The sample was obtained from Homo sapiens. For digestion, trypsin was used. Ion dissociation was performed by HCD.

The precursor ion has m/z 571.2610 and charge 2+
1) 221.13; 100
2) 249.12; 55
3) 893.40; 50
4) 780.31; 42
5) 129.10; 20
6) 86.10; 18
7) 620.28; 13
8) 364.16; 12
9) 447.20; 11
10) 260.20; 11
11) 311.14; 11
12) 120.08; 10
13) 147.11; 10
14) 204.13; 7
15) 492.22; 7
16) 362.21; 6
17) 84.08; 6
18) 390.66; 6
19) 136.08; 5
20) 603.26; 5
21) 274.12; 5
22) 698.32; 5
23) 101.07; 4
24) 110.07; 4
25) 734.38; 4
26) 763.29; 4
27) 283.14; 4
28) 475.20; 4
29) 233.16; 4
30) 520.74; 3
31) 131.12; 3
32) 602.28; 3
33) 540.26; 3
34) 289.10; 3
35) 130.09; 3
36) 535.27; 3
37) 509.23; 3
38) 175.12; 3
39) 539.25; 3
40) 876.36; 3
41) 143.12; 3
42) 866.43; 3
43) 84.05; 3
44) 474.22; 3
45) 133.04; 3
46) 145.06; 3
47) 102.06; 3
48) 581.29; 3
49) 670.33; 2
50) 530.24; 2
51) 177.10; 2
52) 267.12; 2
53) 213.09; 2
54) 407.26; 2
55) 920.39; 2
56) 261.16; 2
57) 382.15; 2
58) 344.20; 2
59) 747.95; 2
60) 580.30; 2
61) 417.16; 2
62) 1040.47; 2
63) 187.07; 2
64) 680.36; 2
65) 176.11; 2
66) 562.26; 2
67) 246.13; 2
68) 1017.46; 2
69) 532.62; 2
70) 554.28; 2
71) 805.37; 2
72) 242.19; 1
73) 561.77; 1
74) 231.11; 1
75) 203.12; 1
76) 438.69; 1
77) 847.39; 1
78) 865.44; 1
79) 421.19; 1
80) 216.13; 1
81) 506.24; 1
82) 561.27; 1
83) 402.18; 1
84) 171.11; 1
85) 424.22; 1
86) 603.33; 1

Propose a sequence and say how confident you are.
#1 TFLC[+57.0215]QQC[+57.0215]GK (prob. 99%)

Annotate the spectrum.
y1 (147.11), y2 (204.13), y3 (364.16), y4 (492.22), y5 (620.28), y6 (780.31), y6(2+) (390.66), y7 (893.40), y7(2+) (447.20), y8 (1040.47), y8(2+) (520.74), b2 (249.12), b3 (362.21), y1-H2O (129.10), y1-NH3 (130.09), y4-NH3 (475.20), y6-NH3 (763.29), y6-NH3(2+) (382.15), y7-NH3 (876.36), y7-NH3(2+) (438.69), b2-H2O (231.11), b3-H2O (344.20), a2 (221.13), p-H2O(2+) (562.26), internal FL-CO (233.16), internal LC[+57.0215]-CO (246.13), internal FL (261.16), internal LC[+57.0215] (274.12), internal C[+57.0215]Q (289.10), internal LC[+57.0215]Q (402.18), internal C[+57.0215]QQ (417.16), internal FLC[+57.0215] (421.19), internal LC[+57.0215]QQ (530.24), Imm-Q-NH3 (84.05), Imm-K-NH3 (84.08), Imm-L/I (86.10), Imm-Q (101.07), Imm-F (120.08), Imm-C(cam) (133.04)

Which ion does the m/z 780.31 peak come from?
m/z 780.31 is due to y6, that is, the last 6 residues (CQQCGK), charge 1+.